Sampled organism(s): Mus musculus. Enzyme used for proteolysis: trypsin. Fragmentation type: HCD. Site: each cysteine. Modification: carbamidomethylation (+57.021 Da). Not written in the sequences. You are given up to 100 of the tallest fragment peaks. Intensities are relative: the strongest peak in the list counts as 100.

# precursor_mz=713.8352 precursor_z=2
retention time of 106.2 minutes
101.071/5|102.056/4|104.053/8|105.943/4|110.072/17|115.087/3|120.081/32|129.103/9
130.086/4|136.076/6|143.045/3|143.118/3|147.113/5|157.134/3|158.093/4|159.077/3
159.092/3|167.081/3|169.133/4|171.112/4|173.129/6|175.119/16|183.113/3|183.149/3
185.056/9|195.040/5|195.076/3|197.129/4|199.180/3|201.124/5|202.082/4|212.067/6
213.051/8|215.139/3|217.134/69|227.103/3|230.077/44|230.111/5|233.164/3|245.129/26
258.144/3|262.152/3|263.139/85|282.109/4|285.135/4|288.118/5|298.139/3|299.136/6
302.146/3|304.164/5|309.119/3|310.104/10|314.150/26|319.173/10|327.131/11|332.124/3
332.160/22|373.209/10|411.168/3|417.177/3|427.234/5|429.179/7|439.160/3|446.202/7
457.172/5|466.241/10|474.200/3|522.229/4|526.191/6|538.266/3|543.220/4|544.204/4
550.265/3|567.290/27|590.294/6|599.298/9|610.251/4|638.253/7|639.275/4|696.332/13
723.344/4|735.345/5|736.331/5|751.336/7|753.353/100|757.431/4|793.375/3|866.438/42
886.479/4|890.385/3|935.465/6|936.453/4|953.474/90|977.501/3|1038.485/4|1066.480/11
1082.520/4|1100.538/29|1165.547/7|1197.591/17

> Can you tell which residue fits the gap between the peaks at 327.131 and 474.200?
Measured gap 147.069 versus residue mass 147.068: a match to phenylalanine (F).

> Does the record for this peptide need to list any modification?
None to report.

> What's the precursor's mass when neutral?
Result 1425.656 Da; calc: (m/z − 1.00728) × 2.

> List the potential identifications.
DNPFSLGETFGSR
Confidence: near certain, 99%

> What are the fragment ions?
ion	m/z
y1	175.12
y2	262.15
y3	319.17
y4	466.24
y5	567.29
y6	696.33
y7	753.35
y8	866.44
y9	953.47
y10	1100.54
y11	1197.59
y11^2+	599.30
b2	230.08
b3	327.13
b4	474.20
y1-NH3	158.09
y3-NH3	302.15
y5-NH3	550.27
y7-H2O	735.35
y7-NH3	736.33
y9-H2O	935.47
y10-H2O	1082.52
y11-H2O^2+	590.29
b2-H2O	212.07
b2-NH3	213.05
b3-H2O	309.12
b3-NH3	310.10
b4-NH3	457.17
b5-H2O	543.22
b5-NH3	544.20
a2	202.08
a3	299.14
a4	446.20
int. LG-CO	143.12
int. LG	171.11
int. SL-CO	173.13
int. SL-H2O	183.11
int. SL	201.12
int. PF-CO	217.13
int. PF	245.13
int. SLG	258.14
int. GET	288.12
int. PFS-H2O	314.15
int. PFS	332.16
imm. E	102.06
imm. F	120.08

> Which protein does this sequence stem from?
ADP-ribosylation factor GTPase-activating protein 2 (Arfgap2, Q99K28), residues 359 to 371.